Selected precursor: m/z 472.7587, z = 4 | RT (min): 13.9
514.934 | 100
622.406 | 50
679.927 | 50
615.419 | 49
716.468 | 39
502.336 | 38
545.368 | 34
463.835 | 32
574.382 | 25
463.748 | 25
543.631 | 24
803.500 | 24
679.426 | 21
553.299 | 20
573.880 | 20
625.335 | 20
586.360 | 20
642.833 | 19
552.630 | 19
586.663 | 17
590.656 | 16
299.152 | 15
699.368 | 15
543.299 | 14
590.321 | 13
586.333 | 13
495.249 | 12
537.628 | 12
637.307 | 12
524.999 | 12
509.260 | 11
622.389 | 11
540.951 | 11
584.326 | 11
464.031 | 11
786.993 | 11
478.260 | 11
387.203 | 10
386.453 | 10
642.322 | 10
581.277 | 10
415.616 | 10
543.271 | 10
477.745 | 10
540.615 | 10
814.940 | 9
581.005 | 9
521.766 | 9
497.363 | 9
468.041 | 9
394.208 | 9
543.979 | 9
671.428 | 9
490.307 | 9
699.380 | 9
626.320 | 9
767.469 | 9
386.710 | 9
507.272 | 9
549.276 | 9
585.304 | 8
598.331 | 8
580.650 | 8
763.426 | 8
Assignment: MKNNHSKSGTSTLRLLT
Certainty: 99%
Could also be: nothing close
Modified residues: none; Formula: C78H138N26O26S; Calculated monoisotopic mass: 1886.9996 Da; Mass error: +3.2 ppm; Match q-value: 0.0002; Protein: Sister chromatid cohesion protein PDS5 homolog B (Pds5b, Q4VA53); Location: 839-855; Protein's organism: Mus musculus; Order taken from the database: N3-T10
Fragment annotation:
b14³⁺	514.934
y5	615.419
y6	716.468
y4	502.336
y15³⁺	543.631
y7	803.500
b15³⁺	552.630
y16³⁺+i	586.663
b16³⁺+i	590.656
b16³⁺	590.321
y16³⁺	586.333
b12²⁺	637.307
b10²⁺	543.271
y15²⁺	814.940

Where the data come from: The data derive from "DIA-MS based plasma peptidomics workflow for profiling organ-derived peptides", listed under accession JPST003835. Sample organism: Mus musculus. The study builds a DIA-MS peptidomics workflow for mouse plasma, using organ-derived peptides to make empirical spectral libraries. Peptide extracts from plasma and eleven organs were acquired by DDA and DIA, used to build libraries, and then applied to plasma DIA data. The peptides under study were measured in the absence of a protease digestion step. Instrument used: timsTOF HT.